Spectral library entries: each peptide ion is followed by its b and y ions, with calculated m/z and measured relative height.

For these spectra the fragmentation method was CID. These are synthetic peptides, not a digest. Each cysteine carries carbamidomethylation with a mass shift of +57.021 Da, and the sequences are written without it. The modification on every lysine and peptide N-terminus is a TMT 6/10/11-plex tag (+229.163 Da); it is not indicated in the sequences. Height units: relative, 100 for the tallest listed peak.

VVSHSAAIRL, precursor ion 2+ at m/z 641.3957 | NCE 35
329.239 43 b1
370.219 10 b5(2+)
401.287 5 y3
405.737 29 b6(2+)
427.746 5 y8(2+)
428.307 29 b2
441.256 62 b7(2+)
472.324 10 y4
497.798 19 b8(2+)
515.339 24 b3
543.361 10 y5
575.848 100 b9(2+)
630.393 24 y6
652.398 10 b4
739.430 14 b5
767.452 24 y7
810.467 14 b6
854.484 52 y8
881.504 14 b7
953.553 71 y9
994.588 14 b8

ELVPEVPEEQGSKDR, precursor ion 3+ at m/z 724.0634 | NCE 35
359.213 16 b1
396.232 3 y5(2+)
460.262 15 y6(2+)
472.297 36 b2
524.783 26 y7(2+)
571.365 70 b3
589.304 2 y8(2+)
637.831 28 y9(2+)
647.404 1 y3
668.418 2 b4
687.365 57 y10(2+)
734.436 1 y4
751.886 1 y11(2+)
791.457 10 y5
797.461 35 b5
800.412 100 y12(2+)
849.947 18 y13(2+)
896.529 26 b6
906.489 18 y14(2+)
919.516 3 y6
941.022 2 b13(2+)
998.536 59 b14(2+)
1048.558 3 y7
1122.624 6 b8
1177.601 1 y8
1251.667 4 b9
1274.654 16 y9
1373.722 1 y10
1599.818 4 y12

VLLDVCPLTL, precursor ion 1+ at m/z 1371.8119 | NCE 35
442.323 9 b2
443.286 6 y4
555.407 12 b3
603.317 2 y5
670.434 68 b4
769.502 35 b5
929.533 52 b6
930.496 100 y8
1026.586 2 b7
1139.670 10 b8
1240.717 8 b9

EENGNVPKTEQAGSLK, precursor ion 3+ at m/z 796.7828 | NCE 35
359.213 14 b1
376.276 22 y1
488.255 18 b2
489.360 14 y2
576.392 10 y3
602.298 11 b3
633.413 40 y4
659.320 7 b4
663.875 23 b8(2+)
704.450 29 y5
710.432 4 y9(2+)
714.398 18 b9(2+)
758.959 100 y10(2+)
773.363 48 b5
778.920 29 b10(2+)
808.493 12 y11(2+)
832.509 23 y6
842.949 58 b11(2+)
865.514 8 y12(2+)
872.431 69 b6
878.468 21 b12(2+)
894.025 14 y13(2+)
906.978 8 b13(2+)
950.494 13 b14(2+)
951.046 32 y14(2+)
961.552 15 y7
969.484 2 b7
1007.036 18 b15(2+)
1015.568 34 y15(2+)
1062.599 24 y8
1326.742 2 b8
1419.857 2 y9
1516.910 11 y10
1556.832 1 b10

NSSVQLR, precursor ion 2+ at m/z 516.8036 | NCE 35
175.119 24 y1
288.203 5 y2
344.213 19 b1
345.201 3 y6(2+)
416.262 6 y3
431.245 14 b2
518.277 2 b3
602.362 14 y5
617.346 46 b4
689.394 32 y6
745.404 100 b5
858.488 39 b6

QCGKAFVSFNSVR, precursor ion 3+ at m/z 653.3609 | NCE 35
358.229 12 b1
466.773 38 b4(2+)
502.292 62 b5(2+)
575.826 75 b6(2+)
622.331 25 y5
625.360 100 b7(2+)
668.876 50 b8(2+)
709.363 38 y6
720.912 25 y11(2+)
742.410 25 b9(2+)
799.432 88 b10(2+)
800.927 62 y12(2+)
808.431 25 y7
842.948 100 b11(2+)
892.482 50 b12(2+)
955.500 12 y8
1026.537 12 y9

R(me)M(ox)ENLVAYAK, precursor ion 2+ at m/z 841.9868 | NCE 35
376.276 63 y1
390.744 1 y5(2+)
400.287 17 b1
447.313 75 y2
452.250 1 b5(2+)
501.784 5 b6(2+)
537.302 3 b7(2+)
547.322 4 b2
568.829 2 y8(2+)
610.376 71 y3
618.834 6 b8(2+)
654.353 12 b9(2+)
676.365 38 b3
681.413 84 y4
780.482 51 y5
790.408 13 b4
893.566 21 y6
903.492 7 b5
1002.560 41 b6
1007.609 100 y7
1073.598 41 b7
1136.651 16 y8
1236.661 41 b8
1283.687 21 y9
1307.698 42 b9

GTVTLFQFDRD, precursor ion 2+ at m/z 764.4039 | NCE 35
287.192 5 b1
290.146 29 y2
388.239 15 b2
405.173 3 y3
414.188 1 y6(2+)
487.308 14 b3
521.254 4 y8(2+)
552.241 8 y4
570.788 4 y9(2+)
588.355 24 b4
621.312 4 y10(2+)
680.300 9 y5
697.885 100 b10(2+)
701.440 41 b5
827.368 17 y6
848.508 28 b6
940.452 12 y7
976.567 28 b7
1041.500 19 y8
1123.635 9 b8
1140.568 13 y9
1238.662 45 b9
1241.616 8 y10

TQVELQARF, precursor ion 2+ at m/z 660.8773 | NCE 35
322.187 7 y2
331.218 15 b1
393.224 5 y3
431.743 3 y7(2+)
459.276 23 b2
521.283 8 y4
558.345 28 b3
578.338 100 b8(2+)
634.367 61 y5
687.387 93 b4
763.410 19 y6
800.472 31 b5
862.478 20 y7
928.530 37 b6
990.537 25 y8
999.567 17 b7

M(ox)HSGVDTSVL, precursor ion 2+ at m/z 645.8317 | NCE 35
379.197 8 b5(2+)
419.250 4 y4
436.710 40 b6(2+)
487.234 56 b7(2+)
514.265 20 b2
530.750 64 b8(2+)
534.277 8 y5
580.284 100 b9(2+)
601.297 8 b3
757.386 20 b5
872.413 20 b6